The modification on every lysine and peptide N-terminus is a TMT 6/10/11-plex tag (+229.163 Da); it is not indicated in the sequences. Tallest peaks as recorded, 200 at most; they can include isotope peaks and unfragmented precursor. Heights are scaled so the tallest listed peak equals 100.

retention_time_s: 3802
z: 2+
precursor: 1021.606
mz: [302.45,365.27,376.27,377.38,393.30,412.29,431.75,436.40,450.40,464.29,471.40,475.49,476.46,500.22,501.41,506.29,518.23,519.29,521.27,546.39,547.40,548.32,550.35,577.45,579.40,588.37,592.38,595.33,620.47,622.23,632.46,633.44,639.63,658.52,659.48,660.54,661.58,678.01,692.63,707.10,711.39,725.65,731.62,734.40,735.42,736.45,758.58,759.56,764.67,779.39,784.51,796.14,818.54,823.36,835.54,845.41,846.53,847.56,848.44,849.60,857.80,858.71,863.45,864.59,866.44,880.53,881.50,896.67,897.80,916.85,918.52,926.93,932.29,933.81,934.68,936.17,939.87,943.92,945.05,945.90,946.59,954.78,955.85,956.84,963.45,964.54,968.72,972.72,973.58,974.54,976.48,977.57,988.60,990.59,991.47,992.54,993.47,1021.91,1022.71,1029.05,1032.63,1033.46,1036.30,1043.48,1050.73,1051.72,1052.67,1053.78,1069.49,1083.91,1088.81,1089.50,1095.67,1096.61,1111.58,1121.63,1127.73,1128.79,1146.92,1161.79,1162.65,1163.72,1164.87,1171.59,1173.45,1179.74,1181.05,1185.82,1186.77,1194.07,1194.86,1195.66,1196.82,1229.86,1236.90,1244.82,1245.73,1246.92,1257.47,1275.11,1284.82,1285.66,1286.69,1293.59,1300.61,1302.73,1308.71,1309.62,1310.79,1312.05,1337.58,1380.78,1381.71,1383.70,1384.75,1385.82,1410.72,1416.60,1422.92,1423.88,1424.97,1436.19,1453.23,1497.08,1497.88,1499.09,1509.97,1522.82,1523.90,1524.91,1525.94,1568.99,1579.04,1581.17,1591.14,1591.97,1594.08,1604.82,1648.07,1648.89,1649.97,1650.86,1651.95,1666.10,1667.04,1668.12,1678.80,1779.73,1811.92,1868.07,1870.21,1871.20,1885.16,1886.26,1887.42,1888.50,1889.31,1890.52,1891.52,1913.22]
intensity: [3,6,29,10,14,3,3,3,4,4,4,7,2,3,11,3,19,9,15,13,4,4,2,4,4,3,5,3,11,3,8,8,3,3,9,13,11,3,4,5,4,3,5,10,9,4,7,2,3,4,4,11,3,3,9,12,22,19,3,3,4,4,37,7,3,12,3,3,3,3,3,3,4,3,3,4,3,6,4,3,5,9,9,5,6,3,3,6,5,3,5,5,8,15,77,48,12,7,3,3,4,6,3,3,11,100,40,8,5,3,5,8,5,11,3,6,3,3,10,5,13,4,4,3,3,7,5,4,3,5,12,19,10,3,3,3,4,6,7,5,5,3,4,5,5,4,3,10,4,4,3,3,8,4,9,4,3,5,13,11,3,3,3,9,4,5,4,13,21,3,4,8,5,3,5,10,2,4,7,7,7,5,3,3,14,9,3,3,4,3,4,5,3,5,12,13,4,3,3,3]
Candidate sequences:
#1 FSGVNEQPPVVLAVK [0.99]
Modifications: only the fixed ones
Elemental formula: C89[13C]8H158N20[15N]2O25
Theoretical neutral mass: 2041.1978 Da
Share of listed intensity explained: 38%
Cleavages seen: 12 of 14
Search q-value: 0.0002
Protein match: Protein ELYS (AHCTF1, Q8WYP5)
Location: 70-84
Neutral mass: 2041.197 Da
Assigned peaks: 376.27: y1, 475.49: y2, 546.39: y3, 659.48: y4, 758.58: y5, 954.78: y7, 1051.72: y8, 1179.74: y9, 1422.92: y11, 1579.04: y13, 464.29: b2, 521.27: b3, 620.47: b4, 734.40: b5, 863.45: b6, 991.47: b7, 1383.70: b11, 1667.04: b14, 1162.65: y9-NH3, 845.41: b6-H2O, 846.53: b6-NH3, 592.38: a4, 835.54: a6, 476.46: y2 iso1, 547.40: y3 iso1, 759.56: y5 iso1, 864.59: b6 iso1, 992.54: b7 iso1, 1052.67: y8 iso1, 1163.72: y9-NH3 iso1, 1423.88: y11 iso1, 1668.12: b14 iso1

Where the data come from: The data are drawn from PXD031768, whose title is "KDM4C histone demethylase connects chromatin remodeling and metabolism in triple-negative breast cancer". Species sampled: Homo sapiens. Recorded for this sample: extract: KDM4C chromatin immunoprecipitation (RIME). Proteins were digested with trypsin. Instrument: LTQ Orbitrap Velos, CID. MS2 resolution: low (0.5 m/z tolerance).